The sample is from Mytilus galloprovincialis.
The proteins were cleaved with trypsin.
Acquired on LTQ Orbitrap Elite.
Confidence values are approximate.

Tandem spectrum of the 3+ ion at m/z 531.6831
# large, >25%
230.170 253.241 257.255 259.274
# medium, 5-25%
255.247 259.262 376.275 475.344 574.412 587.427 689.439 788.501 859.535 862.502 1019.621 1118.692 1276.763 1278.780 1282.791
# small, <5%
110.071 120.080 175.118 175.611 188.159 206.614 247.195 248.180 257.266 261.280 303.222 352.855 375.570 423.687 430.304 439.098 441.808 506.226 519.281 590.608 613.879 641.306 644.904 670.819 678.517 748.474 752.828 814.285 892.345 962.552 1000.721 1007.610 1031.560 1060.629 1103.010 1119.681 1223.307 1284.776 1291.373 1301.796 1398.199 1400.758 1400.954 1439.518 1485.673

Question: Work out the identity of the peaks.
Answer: y1 376.275, y2 475.344, y3 574.412, y4 689.439, y5 788.501, y6 859.535, b1 587.427, b5 1019.621, b6 1118.692, imm F 120.080, cleaved tag 230.170

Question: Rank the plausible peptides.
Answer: {"[+229.1629]-K[+229.1629]FAVDVVK[+229.1629]": "high"}

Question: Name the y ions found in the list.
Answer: y1, y2, y3, y4, y5 and y6.